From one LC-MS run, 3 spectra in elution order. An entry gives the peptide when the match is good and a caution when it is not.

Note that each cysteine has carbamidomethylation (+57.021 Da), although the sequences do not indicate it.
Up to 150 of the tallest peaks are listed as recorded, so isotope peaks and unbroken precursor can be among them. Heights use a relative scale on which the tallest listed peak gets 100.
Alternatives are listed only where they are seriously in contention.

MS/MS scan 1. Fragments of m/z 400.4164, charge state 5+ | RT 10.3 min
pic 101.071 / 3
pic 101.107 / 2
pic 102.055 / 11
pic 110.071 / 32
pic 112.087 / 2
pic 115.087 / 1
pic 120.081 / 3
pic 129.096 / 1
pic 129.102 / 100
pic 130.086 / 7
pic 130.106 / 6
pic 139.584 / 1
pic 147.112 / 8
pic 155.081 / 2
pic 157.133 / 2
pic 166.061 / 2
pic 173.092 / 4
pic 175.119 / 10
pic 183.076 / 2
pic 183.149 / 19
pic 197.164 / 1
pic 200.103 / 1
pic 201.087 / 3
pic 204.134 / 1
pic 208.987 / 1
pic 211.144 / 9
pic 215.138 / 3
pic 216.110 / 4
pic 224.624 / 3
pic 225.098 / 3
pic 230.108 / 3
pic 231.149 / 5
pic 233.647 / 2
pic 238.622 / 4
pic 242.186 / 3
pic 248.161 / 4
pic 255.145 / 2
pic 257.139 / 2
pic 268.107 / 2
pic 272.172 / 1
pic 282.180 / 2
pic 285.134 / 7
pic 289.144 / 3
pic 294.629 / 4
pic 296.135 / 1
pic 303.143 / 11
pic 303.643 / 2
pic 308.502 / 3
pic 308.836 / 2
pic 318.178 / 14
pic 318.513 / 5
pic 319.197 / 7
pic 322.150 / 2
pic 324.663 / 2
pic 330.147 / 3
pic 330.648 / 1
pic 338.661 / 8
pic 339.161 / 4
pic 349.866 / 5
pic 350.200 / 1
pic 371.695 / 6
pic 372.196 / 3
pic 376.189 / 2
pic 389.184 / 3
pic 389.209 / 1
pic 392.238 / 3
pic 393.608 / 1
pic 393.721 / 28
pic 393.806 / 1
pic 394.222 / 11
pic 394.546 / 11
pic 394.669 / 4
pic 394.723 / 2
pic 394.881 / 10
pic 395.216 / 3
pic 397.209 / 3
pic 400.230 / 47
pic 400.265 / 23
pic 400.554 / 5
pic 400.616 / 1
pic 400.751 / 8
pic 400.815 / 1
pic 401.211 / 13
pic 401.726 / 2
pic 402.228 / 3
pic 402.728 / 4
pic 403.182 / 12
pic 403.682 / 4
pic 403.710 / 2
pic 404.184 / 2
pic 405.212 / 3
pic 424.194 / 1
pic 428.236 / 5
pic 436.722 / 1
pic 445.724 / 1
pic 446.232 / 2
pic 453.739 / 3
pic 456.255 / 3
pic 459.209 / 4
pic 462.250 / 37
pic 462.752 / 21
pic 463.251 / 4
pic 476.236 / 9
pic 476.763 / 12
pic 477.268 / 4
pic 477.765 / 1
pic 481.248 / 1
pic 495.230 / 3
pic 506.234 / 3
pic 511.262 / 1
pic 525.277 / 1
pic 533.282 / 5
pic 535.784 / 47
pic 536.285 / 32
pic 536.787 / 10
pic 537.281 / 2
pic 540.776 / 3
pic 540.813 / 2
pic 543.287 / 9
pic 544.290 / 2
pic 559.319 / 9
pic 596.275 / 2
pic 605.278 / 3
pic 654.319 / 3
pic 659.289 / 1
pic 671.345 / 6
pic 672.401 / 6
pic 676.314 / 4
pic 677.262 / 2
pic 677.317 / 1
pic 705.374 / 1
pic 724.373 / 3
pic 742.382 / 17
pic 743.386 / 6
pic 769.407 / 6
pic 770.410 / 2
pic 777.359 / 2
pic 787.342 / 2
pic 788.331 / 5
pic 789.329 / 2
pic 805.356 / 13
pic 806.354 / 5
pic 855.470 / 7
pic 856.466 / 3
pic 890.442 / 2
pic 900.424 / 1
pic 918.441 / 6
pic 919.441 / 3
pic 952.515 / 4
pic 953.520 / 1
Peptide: KGH(+15.99)HEAEIKPLAQSHATK
Certainty: 0.30
Next best: KGH(+15.99)HEAELKPLAQSHATK (0.25); KGHH(+15.99)EAEIKPLAQSHATK (0.15)
Fragment annotation (top candidate): Imm-Q 101.071; a1 101.107; Imm-E 102.055; Imm-H 110.071; y1-H2O 129.102; y1-NH3 130.086; y1-H2O iso1 130.106; y1 147.112; b4-NH3 2+ 230.108; b4 2+ 238.622; y2 248.161; internal PLA 282.180; b5-NH3 2+ 294.629; internal SHA 296.135; b5 2+ 303.143; b5 2+ iso1 303.643; y9 3+ 318.178; y9 3+ iso1 318.513; y3 319.197; b3-NH3 322.150; b6-NH3 2+ 330.147; b6-NH3 2+ iso1 330.648; b6 2+ 338.661; b6 2+ iso1 339.161; y7 2+ 371.695; y7 2+ iso1 372.196; b7-NH3 2+ 394.669; b7 2+ 403.182; b7 2+ iso1 403.682; b7 2+ iso2 404.184; internal AQSH 424.194; y8 2+ 428.236; y4 456.255; b4-NH3 459.209; b4 476.236; y9 2+ 476.763; y9 2+ iso1 477.268; y9 2+ iso2 477.765; y5-H2O 525.277; y10 2+ 540.813; y5 543.287; y5 iso1 544.290; b5 605.278; y6-NH3 654.319; b6-NH3 659.289; y6 671.345; b6 676.314; b6 iso1 677.317; y7-H2O 724.373; y7 742.382; y7 iso1 743.386; a7 777.359; b7-H2O 787.342; b7-NH3 788.331; b7-NH3 iso1 789.329; b7 805.356; b7 iso1 806.354; y8 855.470; y8 iso1 856.466; a8 890.442; b8-H2O 900.424; b8 918.441; b8 iso1 919.441; y9 952.515; y9 iso1 953.520

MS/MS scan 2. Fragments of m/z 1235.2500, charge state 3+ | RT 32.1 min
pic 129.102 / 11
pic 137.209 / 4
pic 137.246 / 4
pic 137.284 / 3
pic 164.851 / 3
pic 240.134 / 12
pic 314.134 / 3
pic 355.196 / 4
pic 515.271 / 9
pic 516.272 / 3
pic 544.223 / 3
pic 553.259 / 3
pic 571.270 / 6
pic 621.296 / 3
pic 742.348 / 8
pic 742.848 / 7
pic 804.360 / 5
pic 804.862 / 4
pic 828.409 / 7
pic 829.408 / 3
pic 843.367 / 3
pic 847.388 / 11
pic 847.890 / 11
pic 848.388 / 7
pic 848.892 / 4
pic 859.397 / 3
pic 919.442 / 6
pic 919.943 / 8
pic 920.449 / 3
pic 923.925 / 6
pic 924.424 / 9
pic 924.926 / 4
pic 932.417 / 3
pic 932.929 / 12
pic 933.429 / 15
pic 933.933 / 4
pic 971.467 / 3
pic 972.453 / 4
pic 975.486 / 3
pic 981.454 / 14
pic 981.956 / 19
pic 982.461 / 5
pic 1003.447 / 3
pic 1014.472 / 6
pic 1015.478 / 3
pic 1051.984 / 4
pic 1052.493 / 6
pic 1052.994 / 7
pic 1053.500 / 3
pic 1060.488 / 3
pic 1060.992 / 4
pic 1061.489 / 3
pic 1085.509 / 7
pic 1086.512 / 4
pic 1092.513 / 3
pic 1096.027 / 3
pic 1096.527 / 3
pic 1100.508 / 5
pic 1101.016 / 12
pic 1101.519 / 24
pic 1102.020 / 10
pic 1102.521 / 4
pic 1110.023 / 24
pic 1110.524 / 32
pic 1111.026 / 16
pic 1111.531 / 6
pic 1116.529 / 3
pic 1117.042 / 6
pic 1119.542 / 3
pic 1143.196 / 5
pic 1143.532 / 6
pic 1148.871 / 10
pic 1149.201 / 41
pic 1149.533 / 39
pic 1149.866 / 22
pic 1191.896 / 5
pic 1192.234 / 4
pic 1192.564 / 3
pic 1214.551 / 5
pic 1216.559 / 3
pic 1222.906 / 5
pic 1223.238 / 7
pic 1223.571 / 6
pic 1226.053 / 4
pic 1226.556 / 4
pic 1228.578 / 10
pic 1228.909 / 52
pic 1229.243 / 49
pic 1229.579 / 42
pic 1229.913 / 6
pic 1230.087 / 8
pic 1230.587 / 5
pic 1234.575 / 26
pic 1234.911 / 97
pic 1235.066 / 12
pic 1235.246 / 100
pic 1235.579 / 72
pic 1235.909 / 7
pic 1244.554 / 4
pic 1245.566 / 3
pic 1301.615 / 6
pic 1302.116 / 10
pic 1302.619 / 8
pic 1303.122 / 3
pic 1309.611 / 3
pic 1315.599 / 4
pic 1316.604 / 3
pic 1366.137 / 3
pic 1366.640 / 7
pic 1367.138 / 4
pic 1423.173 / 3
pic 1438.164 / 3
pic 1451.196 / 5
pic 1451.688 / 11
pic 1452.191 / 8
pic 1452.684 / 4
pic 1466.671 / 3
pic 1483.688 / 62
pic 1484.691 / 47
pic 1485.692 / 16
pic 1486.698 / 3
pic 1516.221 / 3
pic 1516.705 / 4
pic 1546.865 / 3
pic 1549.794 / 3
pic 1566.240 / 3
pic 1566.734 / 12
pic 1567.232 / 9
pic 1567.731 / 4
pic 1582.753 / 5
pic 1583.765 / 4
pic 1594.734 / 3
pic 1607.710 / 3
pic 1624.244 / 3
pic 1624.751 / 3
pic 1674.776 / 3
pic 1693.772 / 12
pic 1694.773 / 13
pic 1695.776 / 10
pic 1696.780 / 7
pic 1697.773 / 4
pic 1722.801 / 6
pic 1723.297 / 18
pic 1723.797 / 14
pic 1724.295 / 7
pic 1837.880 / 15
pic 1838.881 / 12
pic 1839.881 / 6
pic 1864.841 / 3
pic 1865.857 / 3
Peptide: EKPTDTEGLEGSPEKHEPSAVPATEAGEGQQPWGR as its M+2 isotope
Certainty: 0.99
Backbone bonds with an ion: 18 of 34; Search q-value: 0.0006
Fragment annotation: b2-H2O 240.134; internal PTD 314.134; b3 355.196; y4 515.271; y4 iso1 516.272; internal PTDTE 544.223; b5-H2O 553.259; b5 571.270; internal PEKHE 621.296; y14 2+ 742.348; y14 2+ iso1 742.848; y7 828.409; y7 iso1 829.408; b16-H2O 2+ 859.397; y18 2+ 919.442; y18 2+ iso1 919.943; y18 2+ iso2 920.449; b17-H2O 2+ 923.925; b17-NH3 2+ 924.424; b17-NH3 2+ iso1 924.926; b17 2+ 932.929; b17 2+ iso1 933.429; b17 2+ iso2 933.933; b9 971.467; b18-H2O 2+ 972.453; b18 2+ 981.454; b18 2+ iso1 981.956; b18 2+ iso2 982.461; y9 1014.472; y9 iso1 1015.478; b20-NH3 2+ 1051.984; y20 2+ 1052.493; y20 2+ iso1 1052.994; y20 2+ iso2 1053.500; b20 2+ 1060.488; b20 2+ iso1 1060.992; b20 2+ iso2 1061.489; y10 1085.509; y10 iso1 1086.512; b10 1100.508; b21-H2O 2+ 1101.016; b21-NH3 2+ 1101.519; b21-NH3 2+ iso1 1102.020; b21-NH3 2+ iso2 1102.521; b21 2+ 1110.023; b21 2+ iso1 1110.524; b21 2+ iso2 1111.026; b21 2+ iso3 1111.531; y33 3+ 1148.871; y33 3+ iso1 1149.201; y33 3+ iso2 1149.533; y33 3+ iso3 1149.866; y11 1214.551; a12 1216.559; parent-H2O 3+ 1228.578; parent-NH3 3+ 1228.909; parent-NH3 3+ iso1 1229.243; parent-NH3 3+ iso2 1229.579; parent-NH3 3+ iso3 1229.913; parent 3+ 1234.575; parent 3+ iso1 1234.911; parent 3+ iso2 1235.246; parent 3+ iso3 1235.579; b12 1244.554; b12 iso1 1245.566; y25 2+ 1301.615; y25 2+ iso1 1302.116; y25 2+ iso2 1302.619; y25 2+ iso3 1303.122; y12 1315.599; y12 iso1 1316.604; y26 2+ 1366.137; y26 2+ iso1 1366.640; y26 2+ iso2 1367.138; y28 2+ 1451.196; y28 2+ iso1 1451.688; y28 2+ iso2 1452.191; y28 2+ iso3 1452.684; y14 1483.688; y14 iso1 1484.691; y14 iso2 1485.692; y14 iso3 1486.698; y30 2+ 1566.240; y30 2+ iso1 1566.734; y30 2+ iso2 1567.232; y30 2+ iso3 1567.731; y15 1582.753; y15 iso1 1583.765; y33 2+ 1722.801; y33 2+ iso1 1723.297; y33 2+ iso2 1723.797; y33 2+ iso3 1724.295; y18 1837.880; y18 iso1 1838.881; y18 iso2 1839.881; b17 1864.841; b17 iso1 1865.857

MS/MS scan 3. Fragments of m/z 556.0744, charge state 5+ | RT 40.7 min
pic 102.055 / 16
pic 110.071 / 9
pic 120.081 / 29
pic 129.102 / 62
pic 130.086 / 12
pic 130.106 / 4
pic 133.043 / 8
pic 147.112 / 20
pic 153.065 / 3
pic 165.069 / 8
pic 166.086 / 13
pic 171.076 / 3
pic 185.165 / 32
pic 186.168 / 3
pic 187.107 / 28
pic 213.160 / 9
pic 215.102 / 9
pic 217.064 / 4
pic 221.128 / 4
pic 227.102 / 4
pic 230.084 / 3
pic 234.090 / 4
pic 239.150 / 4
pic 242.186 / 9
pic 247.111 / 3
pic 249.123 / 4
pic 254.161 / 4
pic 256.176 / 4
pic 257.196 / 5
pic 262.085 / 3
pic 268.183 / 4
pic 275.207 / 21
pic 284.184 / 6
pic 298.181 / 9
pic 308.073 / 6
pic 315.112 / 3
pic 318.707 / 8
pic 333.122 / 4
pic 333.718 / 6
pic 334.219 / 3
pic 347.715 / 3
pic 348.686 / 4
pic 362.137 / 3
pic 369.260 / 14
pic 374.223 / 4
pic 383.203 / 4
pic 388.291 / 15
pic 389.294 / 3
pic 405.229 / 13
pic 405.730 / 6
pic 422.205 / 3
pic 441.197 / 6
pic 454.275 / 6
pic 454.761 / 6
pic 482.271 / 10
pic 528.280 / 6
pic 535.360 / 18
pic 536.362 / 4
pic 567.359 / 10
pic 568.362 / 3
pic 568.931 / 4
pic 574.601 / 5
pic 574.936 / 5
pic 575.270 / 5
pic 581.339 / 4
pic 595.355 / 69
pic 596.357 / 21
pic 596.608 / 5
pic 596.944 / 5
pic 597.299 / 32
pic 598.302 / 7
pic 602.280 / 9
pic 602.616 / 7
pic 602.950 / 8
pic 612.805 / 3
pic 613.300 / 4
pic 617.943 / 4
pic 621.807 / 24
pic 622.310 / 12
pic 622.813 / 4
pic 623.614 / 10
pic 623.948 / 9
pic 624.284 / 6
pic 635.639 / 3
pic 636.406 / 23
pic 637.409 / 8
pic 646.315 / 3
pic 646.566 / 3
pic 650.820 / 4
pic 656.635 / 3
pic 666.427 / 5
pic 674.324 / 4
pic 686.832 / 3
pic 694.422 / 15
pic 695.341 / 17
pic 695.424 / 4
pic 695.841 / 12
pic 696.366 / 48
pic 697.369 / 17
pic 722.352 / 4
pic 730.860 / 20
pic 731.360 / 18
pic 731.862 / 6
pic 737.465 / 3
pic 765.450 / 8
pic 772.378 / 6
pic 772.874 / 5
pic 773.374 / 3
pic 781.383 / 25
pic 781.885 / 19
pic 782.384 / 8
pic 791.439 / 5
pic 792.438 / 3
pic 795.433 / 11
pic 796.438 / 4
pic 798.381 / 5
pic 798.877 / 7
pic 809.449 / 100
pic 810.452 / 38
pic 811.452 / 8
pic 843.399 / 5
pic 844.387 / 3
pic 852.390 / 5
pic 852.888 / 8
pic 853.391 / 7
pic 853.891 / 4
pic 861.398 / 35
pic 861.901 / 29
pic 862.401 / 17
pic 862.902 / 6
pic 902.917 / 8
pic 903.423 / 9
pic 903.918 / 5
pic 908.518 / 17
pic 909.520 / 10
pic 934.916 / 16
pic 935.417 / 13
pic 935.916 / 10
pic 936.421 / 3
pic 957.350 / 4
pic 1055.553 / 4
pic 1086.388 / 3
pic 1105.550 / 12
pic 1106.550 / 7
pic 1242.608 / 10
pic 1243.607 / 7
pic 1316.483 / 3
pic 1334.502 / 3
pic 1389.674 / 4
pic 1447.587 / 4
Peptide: LVRPEVDVM(+15.99)CTAFHD(-18.01)NEETFLKK
Certainty: 0.75
Next best: LVRPEVDVM(+15.99)CTAFHDNE(-18.01)ETFLKK (0.10)
Fragment annotation (top candidate): Imm-E 102.055; Imm-H 110.071; Imm-F 120.081; y1-H2O 129.102; y1-NH3 130.086; y1-H2O iso1 130.106; Imm-C(cam) 133.043; y1 147.112; a2 185.165; a2 iso1 186.168; internal VD-CO 187.107; b2 213.160; internal VD 215.102; internal TF-CO 221.128; internal PE 227.102; internal CT-CO 234.090; internal LK 242.186; internal VM(+15.99) 247.111; internal TF 249.123; internal RP 254.161; internal VR 256.176; y2-H2O 257.196; internal CT 262.085; y4 2+ 268.183; y2 275.207; b5 2+ 298.181; internal M(+15.99)C 308.073; internal CTA-H2O 315.112; y5 2+ 318.707; internal CTA 333.122; b6 2+ 347.715; internal DVM(+15.99) 362.137; b3 369.260; y6-H2O 2+ 374.223; internal RPE 383.203; y3 388.291; y3 iso1 389.294; b7 2+ 405.229; b7 2+ iso1 405.730; internal PEVD 441.197; b8 2+ 454.761; internal VRPE 482.271; b9 2+ 528.280; y4 535.360; y4 iso1 536.362; a5 567.359; a5 iso1 568.362; y14 3+ 574.601; y14 3+ iso1 574.936; y14 3+ iso2 575.270; b5 595.355; b5 iso1 596.357; y10-H2O 2+ 612.805; y10-NH3 2+ 613.300; y10 2+ 621.807; y10 2+ iso1 622.310; y10 2+ iso2 622.813; y15 3+ 623.614; y15 3+ iso1 623.948; y15 3+ iso2 624.284; y5 636.406; y5 iso1 637.409; y16 3+ 656.635; a6 666.427; y11-NH3 2+ 686.832; b6 694.422; y11 2+ 695.341; b6 iso1 695.424; y11 2+ iso1 695.841; y12-NH3 2+ 722.352; y12 2+ 730.860; y12 2+ iso1 731.360; y12 2+ iso2 731.862; y6 765.450; y13-H2O 2+ 772.378; y13-H2O 2+ iso1 772.874; y13-H2O 2+ iso2 773.374; y13 2+ 781.383; y13 2+ iso1 781.885; y13 2+ iso2 782.384; b7-H2O 791.439; b7-H2O iso1 792.438; b7 809.449; b7 iso1 810.452; b7 iso2 811.452; y14-H2O 2+ 852.390; y14-NH3 2+ 852.888; y14-NH3 2+ iso1 853.391; y14-NH3 2+ iso2 853.891; y14 2+ 861.398; y14 2+ iso1 861.901; y14 2+ iso2 862.401; y14 2+ iso3 862.902; y15-CH4SO 2+ 902.917; y15-CH4SO 2+ iso1 903.423; y15-CH4SO 2+ iso2 903.918; b8 908.518; b8 iso1 909.520; y15 2+ 934.916; y15 2+ iso1 935.417; y15 2+ iso2 935.916; y15 2+ iso3 936.421; b9 1055.553; y9 1105.550; y9 iso1 1106.550; y10 1242.608; y10 iso1 1243.607; y11 1389.674

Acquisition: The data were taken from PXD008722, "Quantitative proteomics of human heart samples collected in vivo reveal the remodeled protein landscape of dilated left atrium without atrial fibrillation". Biological source: Homo sapiens. The sample: material: right atrium biopsy; clinical group: mitral valve regurgitation; fraction: 3. Proteolytic enzyme: trypsin. Fragmentation by HCD; spectra measured on Q Exactive.